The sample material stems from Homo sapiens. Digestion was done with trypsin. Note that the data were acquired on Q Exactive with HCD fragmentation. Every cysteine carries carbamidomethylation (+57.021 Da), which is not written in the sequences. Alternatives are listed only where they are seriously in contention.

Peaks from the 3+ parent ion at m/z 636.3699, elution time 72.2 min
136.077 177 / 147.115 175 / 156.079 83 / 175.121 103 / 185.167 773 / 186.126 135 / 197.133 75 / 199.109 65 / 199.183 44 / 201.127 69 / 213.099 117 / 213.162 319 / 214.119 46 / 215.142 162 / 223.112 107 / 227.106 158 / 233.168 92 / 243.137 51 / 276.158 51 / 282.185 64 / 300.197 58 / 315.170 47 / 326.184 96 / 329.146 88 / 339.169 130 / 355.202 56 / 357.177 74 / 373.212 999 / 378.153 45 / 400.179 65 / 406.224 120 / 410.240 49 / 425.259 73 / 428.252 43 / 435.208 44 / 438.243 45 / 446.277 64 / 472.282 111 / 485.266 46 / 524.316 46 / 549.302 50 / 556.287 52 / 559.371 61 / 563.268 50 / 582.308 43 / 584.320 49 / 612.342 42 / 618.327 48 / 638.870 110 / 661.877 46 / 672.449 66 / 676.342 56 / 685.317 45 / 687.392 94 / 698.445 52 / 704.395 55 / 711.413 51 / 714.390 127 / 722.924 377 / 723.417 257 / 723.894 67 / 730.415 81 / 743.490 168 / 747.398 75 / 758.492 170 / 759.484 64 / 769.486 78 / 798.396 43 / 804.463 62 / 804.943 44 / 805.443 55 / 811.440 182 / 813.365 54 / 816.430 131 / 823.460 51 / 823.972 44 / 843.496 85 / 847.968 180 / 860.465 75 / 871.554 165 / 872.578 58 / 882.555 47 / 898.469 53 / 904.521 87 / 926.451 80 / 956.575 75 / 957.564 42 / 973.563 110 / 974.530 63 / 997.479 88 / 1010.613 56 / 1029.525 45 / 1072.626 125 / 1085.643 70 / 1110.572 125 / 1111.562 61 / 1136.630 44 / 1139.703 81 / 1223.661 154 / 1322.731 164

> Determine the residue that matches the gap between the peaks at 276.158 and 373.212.
Gap: 97.054 | Match: proline (P) | Residue mass: 97.053

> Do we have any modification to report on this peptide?
Negative.

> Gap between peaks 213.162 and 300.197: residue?
Measured gap 87.035 versus residue mass 87.032: a match to serine (S).

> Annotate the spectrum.
136.077  imm(Y)
147.115  y1
185.167  a2
213.162  b2
276.158  y2
282.185  b3-H2O
300.197  b3
355.202  y3-H2O
373.212  y3
472.282  y4
638.870  y11++
661.877  b12++
698.445  y6
714.390  y13-NH3++
722.924  y13++
769.486  y7
804.463  y14++
847.968  y15++
882.555  y8
904.521  y16++
1010.613  y9
1322.731  b12

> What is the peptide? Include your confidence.
VLSYPAHEQIALLVPEK - almost certain

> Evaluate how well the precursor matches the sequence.
The error is +16.5 ppm relative to the theoretical m/z of 636.3594.